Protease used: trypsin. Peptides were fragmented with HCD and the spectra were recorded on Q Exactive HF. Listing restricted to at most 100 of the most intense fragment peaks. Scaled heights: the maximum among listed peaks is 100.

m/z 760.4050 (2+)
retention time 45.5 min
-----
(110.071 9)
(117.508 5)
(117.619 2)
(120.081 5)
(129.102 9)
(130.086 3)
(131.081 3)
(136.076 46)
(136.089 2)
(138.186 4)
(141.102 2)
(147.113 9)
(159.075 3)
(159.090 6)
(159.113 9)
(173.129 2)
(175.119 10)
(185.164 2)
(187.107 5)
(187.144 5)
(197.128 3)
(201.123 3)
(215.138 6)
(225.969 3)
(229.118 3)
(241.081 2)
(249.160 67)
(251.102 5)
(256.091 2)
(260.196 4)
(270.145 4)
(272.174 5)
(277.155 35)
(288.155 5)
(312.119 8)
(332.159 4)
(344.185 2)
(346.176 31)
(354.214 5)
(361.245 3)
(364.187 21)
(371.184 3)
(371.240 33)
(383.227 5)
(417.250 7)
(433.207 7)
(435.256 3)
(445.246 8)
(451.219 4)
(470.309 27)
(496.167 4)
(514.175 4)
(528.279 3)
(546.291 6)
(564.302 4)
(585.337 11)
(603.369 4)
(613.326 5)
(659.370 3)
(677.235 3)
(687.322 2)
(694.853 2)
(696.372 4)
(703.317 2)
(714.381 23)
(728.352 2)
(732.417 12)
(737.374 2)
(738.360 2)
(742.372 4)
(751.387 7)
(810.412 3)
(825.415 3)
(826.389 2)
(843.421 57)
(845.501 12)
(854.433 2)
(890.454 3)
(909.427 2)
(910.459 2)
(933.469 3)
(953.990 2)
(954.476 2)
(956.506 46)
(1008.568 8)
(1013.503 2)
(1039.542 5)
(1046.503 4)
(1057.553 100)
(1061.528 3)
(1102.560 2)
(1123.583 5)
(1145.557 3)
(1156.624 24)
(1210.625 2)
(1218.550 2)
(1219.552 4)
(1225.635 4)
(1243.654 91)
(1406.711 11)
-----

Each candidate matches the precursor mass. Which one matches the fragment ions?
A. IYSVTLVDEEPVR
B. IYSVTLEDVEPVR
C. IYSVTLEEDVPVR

Option: C; peptide: IYSVTLEEDVPVR. Count of matched b and y ions: 11 for A, 12 for B and 14 for C.

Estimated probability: 0.99
Fragment annotation: 175.119 y1+, 371.240 y3+, 470.309 y4+, 585.337 y5+, 714.381 y6+, 843.421 y7+, 956.506 y8+, 1057.553 y9+, 1156.624 y10+, 1243.654 y11+, 1406.711 y12+, 277.155 b2+, 364.187 b3+, 564.302 b5+, 354.214 y3-NH3+, 696.372 y6-H2O+, 825.415 y7-H2O+, 826.389 y7-NH3+, 1039.542 y9-H2O+, 1225.635 y11-H2O+, 613.326 y11-H2O++, 694.853 y12-H2O++, 346.176 b3-H2O+, 445.246 b4-H2O+, 546.291 b5-H2O+, 249.160 a2+, 159.113 int(SV-CO), 173.129 int(VT-CO), 187.107 int(SV), 187.144 int(TL-CO), 197.128 int(VP), 201.123 int(VT), 215.138 int(TL), 251.102 int(YS), 270.145 int(SVT-H2O), 288.155 int(SVT), 451.219 int(YSVT), 136.076 immonium Y